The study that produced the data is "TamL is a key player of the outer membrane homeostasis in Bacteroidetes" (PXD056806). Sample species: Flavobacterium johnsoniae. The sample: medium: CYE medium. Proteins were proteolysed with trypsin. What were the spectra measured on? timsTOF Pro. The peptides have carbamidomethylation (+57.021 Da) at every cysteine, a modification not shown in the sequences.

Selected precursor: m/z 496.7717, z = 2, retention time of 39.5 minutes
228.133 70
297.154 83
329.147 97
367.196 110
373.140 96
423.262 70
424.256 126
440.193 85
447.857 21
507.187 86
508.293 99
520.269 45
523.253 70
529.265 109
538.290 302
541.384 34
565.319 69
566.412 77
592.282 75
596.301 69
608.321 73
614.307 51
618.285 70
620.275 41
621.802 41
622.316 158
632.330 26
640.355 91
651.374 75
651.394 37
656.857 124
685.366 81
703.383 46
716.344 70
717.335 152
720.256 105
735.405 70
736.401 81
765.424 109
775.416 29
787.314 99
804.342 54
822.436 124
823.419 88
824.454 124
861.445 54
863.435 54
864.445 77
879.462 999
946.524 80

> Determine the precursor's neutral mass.
The calculation (m/z − 1.00728) × 2 returns 991.529 Da.

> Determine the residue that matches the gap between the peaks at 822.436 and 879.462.
The difference is 57.026, which corresponds to glycine (G), residue mass 57.021.

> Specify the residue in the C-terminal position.
Residue: lysine (K).

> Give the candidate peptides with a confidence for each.
IGGNIDYIK - firm, 99%

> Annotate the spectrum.
423.262	y(3)
538.290	y(4)
651.374	y(5)
765.424	y(6)
822.436	y(7)
879.462	y(8)
228.133	b(3)
861.445	y(8)-H2O

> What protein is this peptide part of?
TonB-dependent receptor, plug (Fjoh_3092, A5FFB9), residues 328 to 336.

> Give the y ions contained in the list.
y3, y4, y5, y6, y7 and y8.

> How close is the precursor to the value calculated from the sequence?
Theoretical m/z 496.7742; mass error -5.0 ppm.

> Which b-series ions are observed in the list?
b3.